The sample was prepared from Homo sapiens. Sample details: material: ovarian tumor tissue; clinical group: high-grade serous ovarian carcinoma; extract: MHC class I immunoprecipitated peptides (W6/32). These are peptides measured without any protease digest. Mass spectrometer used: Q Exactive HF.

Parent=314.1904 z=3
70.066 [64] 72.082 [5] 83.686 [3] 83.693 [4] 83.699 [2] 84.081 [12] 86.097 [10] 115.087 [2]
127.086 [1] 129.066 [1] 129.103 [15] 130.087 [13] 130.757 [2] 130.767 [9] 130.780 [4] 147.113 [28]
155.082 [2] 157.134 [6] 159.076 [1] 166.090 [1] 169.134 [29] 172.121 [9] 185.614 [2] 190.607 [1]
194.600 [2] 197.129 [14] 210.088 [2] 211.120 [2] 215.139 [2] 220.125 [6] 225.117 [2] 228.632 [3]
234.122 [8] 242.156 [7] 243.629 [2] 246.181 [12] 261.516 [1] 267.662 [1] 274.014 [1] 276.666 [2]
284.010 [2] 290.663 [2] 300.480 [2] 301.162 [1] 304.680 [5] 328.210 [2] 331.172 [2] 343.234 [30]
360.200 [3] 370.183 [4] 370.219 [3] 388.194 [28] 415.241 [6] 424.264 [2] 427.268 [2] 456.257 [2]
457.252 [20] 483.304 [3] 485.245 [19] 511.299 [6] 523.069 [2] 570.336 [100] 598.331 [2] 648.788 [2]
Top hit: SSRGPLPVK (0.99)
Modifications: none
Calculated monoisotopic mass: 939.5502 Da
Mass error: -0.8 ppm
Intensity explained: 81%
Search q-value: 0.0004
Measured neutral mass: 939.549 Da
Order not shown by the fragments: S2-R3
Identified fragments:
70.066 [64][P immonium] 72.082 [5][V immonium] 83.686 [3][?] 83.693 [4][?] 83.699 [2][?] 84.081 [12][K-NH3 immonium] 86.097 [10][L/I immonium] 115.087 [2][?]
127.086 [1][internal GP-CO] 129.066 [1][?] 129.103 [15][y1-H2O] 130.087 [13][y1-NH3] 130.757 [2][?] 130.767 [9][?] 130.780 [4][?] 147.113 [28][y1]
155.082 [2][internal GP] 157.134 [6][?] 159.076 [1][?] 166.090 [1][b3++] 169.134 [29][internal PV-CO] 172.121 [9][y3++] 185.614 [2][?] 190.607 [1][?]
194.600 [2][b4++] 197.129 [14][internal PV] 210.088 [2][?] 211.120 [2][?] 215.139 [2][?] 220.125 [6][?] 225.117 [2][?] 228.632 [3][?]
234.122 [8][b5-H2O++] 242.156 [7][?] 243.629 [2][?] 246.181 [12][y2] 261.516 [1][?] 267.662 [1][?] 274.014 [1][?] 276.666 [2][?]
284.010 [2][?] 290.663 [2][b6-H2O++] 300.480 [2][?] 301.162 [1][internal SRG] 304.680 [5][?] 328.210 [2][?] 331.172 [2][b3] 343.234 [30][y3]
360.200 [3][a4] 370.183 [4][b4-H2O] 370.219 [3][?] 388.194 [28][b4] 415.241 [6][?] 424.264 [2][internal RGPL] 427.268 [2][y8++] 456.257 [2][?]
457.252 [20][a5] 483.304 [3][?] 485.245 [19][b5] 511.299 [6][?] 523.069 [2][?] 570.336 [100][a6] 598.331 [2][b6] 648.788 [2][?]